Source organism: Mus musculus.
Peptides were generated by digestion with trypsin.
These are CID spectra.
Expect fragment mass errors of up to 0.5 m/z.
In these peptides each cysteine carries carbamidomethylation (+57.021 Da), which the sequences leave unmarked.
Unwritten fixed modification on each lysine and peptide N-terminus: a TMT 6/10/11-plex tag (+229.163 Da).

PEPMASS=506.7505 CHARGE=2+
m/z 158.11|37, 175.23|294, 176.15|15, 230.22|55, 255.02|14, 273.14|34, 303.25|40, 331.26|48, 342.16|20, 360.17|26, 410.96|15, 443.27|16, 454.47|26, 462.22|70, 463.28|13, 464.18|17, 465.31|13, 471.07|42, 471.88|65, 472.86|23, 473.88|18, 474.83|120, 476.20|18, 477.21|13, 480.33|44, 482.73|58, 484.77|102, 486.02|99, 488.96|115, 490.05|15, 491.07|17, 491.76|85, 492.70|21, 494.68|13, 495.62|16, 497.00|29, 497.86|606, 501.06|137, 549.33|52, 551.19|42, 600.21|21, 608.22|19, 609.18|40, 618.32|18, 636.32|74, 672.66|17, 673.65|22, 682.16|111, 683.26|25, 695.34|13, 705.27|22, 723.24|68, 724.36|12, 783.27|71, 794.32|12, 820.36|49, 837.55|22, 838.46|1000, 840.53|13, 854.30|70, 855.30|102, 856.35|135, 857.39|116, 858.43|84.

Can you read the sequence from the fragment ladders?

The precursor sits at m/z 506.7505 with charge 2+, so the neutral mass is 1011.486 Da.

With water plus a proton (19.018) as the starting point, the y ladder from the C-terminus reads:
y1 175.23: +156.21 = R
y? 551.19: +375.96 = a gap, not read here
y? 682.16: +130.97 = M
Spacing between the final y ion and MH+: 330.33 = T with the terminal +229.16

For the b series, read from the N-terminus and start from a proton (1.007):
b1 331.26: +330.25 = T with the terminal +229.16
b2 462.22: +130.96 = M
b3 549.33: +87.11 = S
b4 636.32: +86.99 = S
b5 723.24: +86.92 = S
b6 838.46: +115.22 = D
Between the last b ion and the whole peptide (MH+ - H2O): 156.02 = R

Match = TMSSSDR, mass (calc.) = 1011.486 Da.

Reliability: confident, 99%
Labelled peaks: y1-NH3 = 158.11; y1 = 175.23; y2-NH3 = 273.14; a1 = 303.25; b1 = 331.26; y3-NH3 = 360.17; b2 = 462.22; b2 isotope = 463.28; precursor-H2O++ = 497.86; b3 = 549.33; y5 = 551.19; b4 = 636.32; y6 = 682.16; y6 isotope = 683.26; b5-H2O = 705.27; b5 = 723.24; b5 isotope = 724.36; b6-H2O = 820.36; b6 = 838.46